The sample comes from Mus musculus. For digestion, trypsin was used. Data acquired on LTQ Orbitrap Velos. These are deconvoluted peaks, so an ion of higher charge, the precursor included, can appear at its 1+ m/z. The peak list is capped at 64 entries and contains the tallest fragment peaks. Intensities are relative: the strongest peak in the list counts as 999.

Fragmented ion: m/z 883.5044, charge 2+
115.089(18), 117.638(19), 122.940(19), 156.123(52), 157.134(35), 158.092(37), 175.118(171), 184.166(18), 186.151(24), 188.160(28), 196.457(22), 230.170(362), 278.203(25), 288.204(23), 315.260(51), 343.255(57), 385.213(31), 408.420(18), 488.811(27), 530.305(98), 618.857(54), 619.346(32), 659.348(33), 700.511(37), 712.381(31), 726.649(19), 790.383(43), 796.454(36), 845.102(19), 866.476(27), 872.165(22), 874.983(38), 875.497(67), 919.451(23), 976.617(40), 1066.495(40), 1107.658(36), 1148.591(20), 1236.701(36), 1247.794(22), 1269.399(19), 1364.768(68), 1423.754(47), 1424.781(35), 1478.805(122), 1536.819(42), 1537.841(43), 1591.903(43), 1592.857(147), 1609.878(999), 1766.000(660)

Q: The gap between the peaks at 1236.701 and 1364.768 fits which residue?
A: Spacing 128.067 -> glutamine (Q), residue mass 128.059.

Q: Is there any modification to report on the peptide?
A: Yep: a TMT 6/10/11-plex tag on the N-terminus and a TMT 6/10/11-plex tag on K2.

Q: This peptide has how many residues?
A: Length: 10 residues.

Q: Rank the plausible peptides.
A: {"[TMT6plex]-IK[TMT6plex]FEMEQNLR": "near certain"}

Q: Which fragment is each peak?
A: {"158.092": "y1-NH3", "175.118": "y1", "230.170": "cleaved tag", "288.204": "y2", "315.260": "a1", "343.255": "b1", "385.213": "y3-NH3", "530.305": "y4", "618.857": "b6^2", "659.348": "y5", "700.511": "b2", "712.381": "y9^2", "790.383": "y6", "796.454": "b9^2", "874.983": "parent-NH3^2", "976.617": "b4", "1066.495": "y8", "1107.658": "b5", "1236.701": "b6", "1364.768": "b7", "1423.754": "y9", "1478.805": "b8", "1591.903": "b9", "1766.000": "parent"}

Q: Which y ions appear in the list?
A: y1, y2, y4, y5, y6, y8 and y9.